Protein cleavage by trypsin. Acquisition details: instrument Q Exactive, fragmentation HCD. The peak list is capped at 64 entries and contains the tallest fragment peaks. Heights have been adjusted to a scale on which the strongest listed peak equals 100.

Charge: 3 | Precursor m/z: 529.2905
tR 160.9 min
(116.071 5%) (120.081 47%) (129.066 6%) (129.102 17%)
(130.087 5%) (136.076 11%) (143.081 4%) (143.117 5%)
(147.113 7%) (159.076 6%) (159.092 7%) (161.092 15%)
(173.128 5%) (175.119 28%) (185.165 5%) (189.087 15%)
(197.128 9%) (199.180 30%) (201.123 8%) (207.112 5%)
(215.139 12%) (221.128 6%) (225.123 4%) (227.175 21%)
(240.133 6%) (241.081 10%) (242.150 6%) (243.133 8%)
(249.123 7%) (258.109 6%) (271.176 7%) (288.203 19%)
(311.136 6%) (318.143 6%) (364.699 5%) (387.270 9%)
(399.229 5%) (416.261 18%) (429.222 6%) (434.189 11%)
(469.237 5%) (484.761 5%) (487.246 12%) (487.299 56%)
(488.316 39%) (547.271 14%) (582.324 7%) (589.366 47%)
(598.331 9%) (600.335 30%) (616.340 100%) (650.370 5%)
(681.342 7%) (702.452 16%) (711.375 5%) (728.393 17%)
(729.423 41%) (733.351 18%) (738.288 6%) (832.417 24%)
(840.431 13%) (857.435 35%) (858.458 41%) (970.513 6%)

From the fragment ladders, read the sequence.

The 3+ precursor ion, m/z 529.2905, has neutral mass 1584.850 Da.

The y series is read from the C-terminus and starts from water plus a proton (19.018):
y1 175.119: +156.101 = R
y2 288.203: +113.084 = L/I
y3 416.261: +128.058 = Q
y4 487.299: +71.038 = A
y5 616.340: +129.041 = E
y6 729.423: +113.083 = L/I
y7 858.458: +129.035 = E
Remainder from the last y ion to MH+: 727.40 = a gap (residues unknown)

b ladder (N-terminus first), start = proton (1.007):
b(n) 487.246: +486.239 = a gap (residues unknown)
b(n) 600.335: +113.089 = L/I
b(n) 728.393: +128.058 = Q
b(n) 857.435: +129.042 = E
b(n) 970.513: +113.078 = L/I

Partial sequence: [486.239 Da]LQELEAQLR. Any L could be I.

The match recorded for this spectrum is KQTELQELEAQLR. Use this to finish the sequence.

486.239 Da is KQTE, whose residues add up to 486.244.
Calculated mass 1584.847 Da; observed 1584.850 Da.

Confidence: 99%
Labelled peaks: 120.081 b2-H2O++; 175.119 y1+; 215.139 int. EL-CO; 225.123 int. EL-H2O; 240.133 b2-NH3+; 242.150 int. LQ; 243.133 int. EL; 258.109 int. QE; 271.176 y2-NH3+; 288.203 y2+; 364.699 b6++; 416.261 y3+; 429.222 b7++; 469.237 b4-H2O+; 484.761 y8-H2O++; 487.246 b4+; 487.299 y4+; 582.324 b5-H2O+; 598.331 y5-H2O+; 600.335 b5+; 616.340 y5+; 728.393 b6+; 729.423 y6+; 857.435 b7+; 858.458 y7+; 970.513 b8+